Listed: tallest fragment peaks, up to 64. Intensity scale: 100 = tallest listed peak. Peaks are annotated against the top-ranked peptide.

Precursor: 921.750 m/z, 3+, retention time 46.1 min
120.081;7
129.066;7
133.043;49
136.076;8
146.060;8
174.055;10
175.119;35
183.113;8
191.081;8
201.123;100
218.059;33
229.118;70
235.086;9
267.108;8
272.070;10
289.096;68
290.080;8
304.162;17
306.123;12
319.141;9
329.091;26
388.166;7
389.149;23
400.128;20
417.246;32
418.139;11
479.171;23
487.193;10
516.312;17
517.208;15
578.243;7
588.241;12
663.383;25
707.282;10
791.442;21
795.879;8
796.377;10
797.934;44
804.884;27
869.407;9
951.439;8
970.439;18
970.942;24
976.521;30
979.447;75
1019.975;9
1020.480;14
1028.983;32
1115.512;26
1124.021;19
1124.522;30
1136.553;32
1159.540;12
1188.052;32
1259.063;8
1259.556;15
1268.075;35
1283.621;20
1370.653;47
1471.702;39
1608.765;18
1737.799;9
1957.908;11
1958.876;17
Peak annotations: 175.119 -> y(1)+ +R, 304.162 -> y(2)+ +E, 417.246 -> y(3)+ +L, 516.312 -> y(4)+ +V, 663.383 -> y(5)+ +F, 791.442 -> y(6)+ +Q, 976.521 -> y(8)+ +GQ, 1136.553 -> y(9)+ +C(cam), 1283.621 -> y(10)+ +F, 1370.653 -> y(11)+ +S, 1471.702 -> y(12)+ +T, 1608.765 -> y(13)+ +H, 804.884 -> y(13)++, 1737.799 -> y(14)+ +E, 869.407 -> y(14)++, 979.447 -> y(16)++ +GY, 1028.983 -> y(17)++ +V, 1124.021 -> y(18)++ +W(kyn), 1159.540 -> y(19)++ +A, 1188.052 -> y(20)++ +G, 1268.075 -> y(21)++ +C(cam), 229.118 -> b(2)+ +VE, 389.149 -> b(3)+ +C(cam), 517.208 -> b(5)+ +GA, 707.282 -> b(6)+ +W(kyn), 795.879 -> y(13)-H2O++, 796.377 -> y(13)-NH3++, 970.439 -> y(16)-H2O++, 970.942 -> y(16)-NH3++, 1019.975 -> y(17)-H2O++, 1115.512 -> y(18)-NH3++, 1259.063 -> y(21)-H2O++, 1259.556 -> y(21)-NH3++, 201.123 -> a(2)+, 129.066 -> internal GA, 218.059 -> internal C(cam)G, 267.108 -> internal EH, 272.070 -> internal EC(cam)-H2O, 289.096 -> internal C(cam)GA, 290.080 -> internal EC(cam), 319.141 -> internal GAW(kyn), 418.139 -> internal EC(cam)GA, 479.171 -> internal C(cam)GAW(kyn), 487.193 -> internal GYEH, 120.081 -> imm. F, 133.043 -> imm. C(cam), 136.076 -> imm. Y, 1020.480 -> y(17)-H2O++ isotope, 1124.522 -> y(18)++ isotope
Call: VEC(cam)GAW(kyn)VGYEHTSFC(cam)GQQFVLER
Confidence: 0.90
Mods: carbamidomethylation on C3, oxidation to kynurenine on W6 and carbamidomethylation on C15 | Intensity explained: 85% | Backbone bonds with an ion: 19 of 22 | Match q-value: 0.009 | Organism: Bos taurus | Residues whose order the peaks leave open: V1-E2, G8-Y9, G16-Q17

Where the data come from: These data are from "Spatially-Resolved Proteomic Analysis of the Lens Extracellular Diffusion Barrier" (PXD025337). Source organism: Bos taurus. Peptides were generated by digestion with trypsin. Fragmentation by HCD; spectra measured on Q Exactive Plus.